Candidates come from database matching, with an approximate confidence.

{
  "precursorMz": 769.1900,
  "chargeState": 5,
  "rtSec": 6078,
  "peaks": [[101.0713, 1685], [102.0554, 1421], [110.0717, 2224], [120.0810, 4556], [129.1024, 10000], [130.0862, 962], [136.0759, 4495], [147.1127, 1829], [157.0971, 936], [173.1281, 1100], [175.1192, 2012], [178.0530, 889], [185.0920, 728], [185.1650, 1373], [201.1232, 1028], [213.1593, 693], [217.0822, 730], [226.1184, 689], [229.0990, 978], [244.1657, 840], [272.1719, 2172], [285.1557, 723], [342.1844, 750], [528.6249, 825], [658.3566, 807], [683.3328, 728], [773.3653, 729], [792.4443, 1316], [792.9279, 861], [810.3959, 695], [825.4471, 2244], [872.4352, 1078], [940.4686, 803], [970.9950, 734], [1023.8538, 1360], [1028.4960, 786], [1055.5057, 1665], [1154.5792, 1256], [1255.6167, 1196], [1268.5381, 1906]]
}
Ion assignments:
y1 +R: 175.1192
y6: 658.3566
y14++: 792.4443
y14+++: 528.6249
y17++ +LED: 970.9950
b7: 773.3653
Imm-Q: 101.0713
Imm-E: 102.0554
Best hit: VKDTDDVPMILVGNKC[+57.0215]DLEDERVVGKEQGQNLAR at M+1
How sure: tentative
Alternatives: VKDTDDVPMILVGN[+0.9840]KC[+57.0215]DLEDERVVGKEQGQNLAR, doubtful
Either deamidation, or the instrument picked a heavier isotope.
Measured neutral mass: 3840.914 Da (M+1 peak)

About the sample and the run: The sample was prepared from Homo sapiens. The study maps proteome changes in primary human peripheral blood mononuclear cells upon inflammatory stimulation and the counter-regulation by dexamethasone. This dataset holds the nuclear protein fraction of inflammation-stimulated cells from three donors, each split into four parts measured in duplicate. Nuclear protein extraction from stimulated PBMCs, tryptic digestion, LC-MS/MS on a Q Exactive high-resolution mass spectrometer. Sample conditions: material: peripheral blood mononuclear cells; treatment: inflammatory stimulation; extract: nuclear proteins; method: Q Exactive LC-MS/MS. Proteins were cut into peptides with trypsin. Which fragmentation method? HCD.